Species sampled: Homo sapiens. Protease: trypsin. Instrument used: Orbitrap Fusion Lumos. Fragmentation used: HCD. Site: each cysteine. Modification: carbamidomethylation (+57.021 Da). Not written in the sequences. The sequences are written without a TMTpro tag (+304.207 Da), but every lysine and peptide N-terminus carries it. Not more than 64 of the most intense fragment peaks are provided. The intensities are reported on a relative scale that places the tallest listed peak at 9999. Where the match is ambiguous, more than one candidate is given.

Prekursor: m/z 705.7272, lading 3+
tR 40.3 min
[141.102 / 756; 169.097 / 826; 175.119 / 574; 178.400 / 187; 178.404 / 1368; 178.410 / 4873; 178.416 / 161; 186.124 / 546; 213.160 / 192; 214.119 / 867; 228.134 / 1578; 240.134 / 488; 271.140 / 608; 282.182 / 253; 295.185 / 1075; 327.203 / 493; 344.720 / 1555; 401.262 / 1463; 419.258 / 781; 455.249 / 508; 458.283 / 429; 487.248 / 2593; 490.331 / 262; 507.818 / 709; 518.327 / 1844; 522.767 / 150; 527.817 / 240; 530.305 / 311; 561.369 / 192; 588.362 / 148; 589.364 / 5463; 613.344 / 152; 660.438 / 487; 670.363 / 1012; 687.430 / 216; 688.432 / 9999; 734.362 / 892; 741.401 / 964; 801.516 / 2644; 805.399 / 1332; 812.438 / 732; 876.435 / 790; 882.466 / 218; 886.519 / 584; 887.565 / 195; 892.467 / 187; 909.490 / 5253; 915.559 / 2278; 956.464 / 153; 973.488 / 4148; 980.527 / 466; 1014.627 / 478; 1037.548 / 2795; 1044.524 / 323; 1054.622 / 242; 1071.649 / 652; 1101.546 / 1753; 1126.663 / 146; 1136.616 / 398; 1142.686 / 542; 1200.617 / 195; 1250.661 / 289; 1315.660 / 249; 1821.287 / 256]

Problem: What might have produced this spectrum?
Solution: {"NVAVINVGAPAAGM(ox)NAAVR": "99%"}

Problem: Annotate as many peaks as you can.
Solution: 175.119 [y1]; 530.305 [y5]; 734.362 [y7]; 805.399 [y8]; 876.435 [y9]; 973.488 [y10]; 487.248 [y10 2+]; 1044.524 [y11]; 522.767 [y11 2+]; 1101.546 [y12]; 1200.617 [y13]; 419.258 [b1]; 518.327 [b2]; 589.364 [b3]; 688.432 [b4]; 801.516 [b5]; 915.559 [b6]; 1014.627 [b7]; 1071.649 [b8]; 1142.686 [b9]; 613.344 [y6-CH4SO]; 670.363 [y7-CH4SO]; 741.401 [y8-CH4SO]; 812.438 [y9-CH4SO]; 909.490 [y10-CH4SO]; 956.464 [y10-NH3]; 455.249 [y10-CH4SO 2+]; 980.527 [y11-CH4SO]; 1037.548 [y12-CH4SO]; 1136.616 [y13-CH4SO]; 1250.661 [y14-CH4SO]; 1054.622 [b8-NH3]; 490.331 [a2]; 561.369 [a3]; 660.438 [a4]; 887.565 [a6]; 141.102 [int(AP-CO)]; 169.097 [int(AP)]; 186.124 [int(NV-CO)]; 213.160 [int(VI)]; 214.119 [int(NV)]; 228.134 [int(IN)]; 240.134 [int(APA)]; 271.140 [int(NVG)]; 327.203 [int(VIN)]

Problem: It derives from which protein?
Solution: ATP-dependent 6-phosphofructokinase, platelet type (PFKP, Q01813), residues 412 to 430.

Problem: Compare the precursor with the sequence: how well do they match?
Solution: Taking 705.7270 as the calculated m/z, the error equals +0.3 ppm.